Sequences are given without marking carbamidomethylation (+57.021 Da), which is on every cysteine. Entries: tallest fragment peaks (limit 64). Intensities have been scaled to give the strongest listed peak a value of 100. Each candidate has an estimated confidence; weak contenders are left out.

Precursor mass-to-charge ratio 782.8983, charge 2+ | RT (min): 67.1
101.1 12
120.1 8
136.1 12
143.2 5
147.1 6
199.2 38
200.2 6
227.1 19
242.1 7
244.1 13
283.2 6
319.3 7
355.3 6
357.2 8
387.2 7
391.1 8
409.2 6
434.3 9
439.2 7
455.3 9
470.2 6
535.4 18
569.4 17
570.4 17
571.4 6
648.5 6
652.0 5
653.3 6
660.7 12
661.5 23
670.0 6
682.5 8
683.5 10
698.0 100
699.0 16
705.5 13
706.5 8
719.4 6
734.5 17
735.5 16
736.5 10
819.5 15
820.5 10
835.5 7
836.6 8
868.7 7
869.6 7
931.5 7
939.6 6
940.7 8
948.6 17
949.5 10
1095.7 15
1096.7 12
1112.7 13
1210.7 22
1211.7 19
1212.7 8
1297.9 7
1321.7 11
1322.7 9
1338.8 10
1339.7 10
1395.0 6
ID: LLQDFENGLTDTAK 99%
PTMs: none; Molecular formula: C68H109N17O25; Cleavages seen: 11 of 13; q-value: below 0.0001; Protein match: Signal peptidase complex subunit 2 (TGME49_229030, S8GKQ0); Residues: 204-217; Observed mass: 1563.782 Da; Stretches of unproven order: T12-A13
What each peak is: a(2) = 199.2; y(11) = 1210.7; y(11) 13C = 1211.7; y(5) = 535.4; y(9) = 948.6; y(10) = 1095.7; y(8) = 819.5; y(7) = 705.5; y(10) 13C = 1096.7; y(12)-NH3 = 1321.7; y(12) = 1338.8; y(9) 13C = 949.5; y(8) 13C = 820.5; y(12) 13C = 1339.7; y(12)-NH3 13C = 1322.7; y(4) = 434.3; Imm-F = 120.1; y(3) = 319.3; y(9)-NH3 = 931.5; y(12)^2 = 670.0; b(3) = 355.3; y(1) = 147.1; y(6) = 648.5

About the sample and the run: The sample was prepared from Toxoplasma gondii. Protein digestion was performed with trypsin. Mass spectrometer used: Orbitrap Eclipse. Fragment m/z values are accurate only to about 0.5.